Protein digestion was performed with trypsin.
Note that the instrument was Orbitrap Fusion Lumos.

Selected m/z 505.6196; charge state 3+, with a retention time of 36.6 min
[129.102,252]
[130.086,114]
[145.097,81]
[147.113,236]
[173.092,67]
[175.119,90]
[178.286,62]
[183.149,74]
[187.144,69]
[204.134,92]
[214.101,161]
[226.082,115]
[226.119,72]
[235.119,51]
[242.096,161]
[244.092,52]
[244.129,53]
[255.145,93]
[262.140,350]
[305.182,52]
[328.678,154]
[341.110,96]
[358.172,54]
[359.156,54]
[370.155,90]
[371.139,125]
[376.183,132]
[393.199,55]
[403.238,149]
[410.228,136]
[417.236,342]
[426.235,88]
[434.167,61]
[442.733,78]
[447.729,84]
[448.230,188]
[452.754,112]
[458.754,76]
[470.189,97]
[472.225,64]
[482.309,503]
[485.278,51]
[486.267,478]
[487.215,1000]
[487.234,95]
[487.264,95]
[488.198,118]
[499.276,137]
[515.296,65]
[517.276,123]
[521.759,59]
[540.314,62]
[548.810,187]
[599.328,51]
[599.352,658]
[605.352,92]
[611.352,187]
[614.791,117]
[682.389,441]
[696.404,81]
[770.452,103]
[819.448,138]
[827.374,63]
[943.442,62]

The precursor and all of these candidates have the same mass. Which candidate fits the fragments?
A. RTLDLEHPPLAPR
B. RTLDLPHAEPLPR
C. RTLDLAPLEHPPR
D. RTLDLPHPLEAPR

Final answer: B, RTLDLPHAEPLPR. Tally of matched b and y ions: 5 for A, 14 for B, 5 for C and 10 for D.

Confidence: confident
Identified fragments:
y1+	175.119
y2-NH3+	255.145
y7++	410.228
b7++	417.236
b8++	452.754
y8++	458.754
y4+	482.309
b4+	486.267
y9++	515.296
b9++	517.276
b5+	599.352
y5+	611.352
y6+	682.389
b6+	696.404
y7+	819.448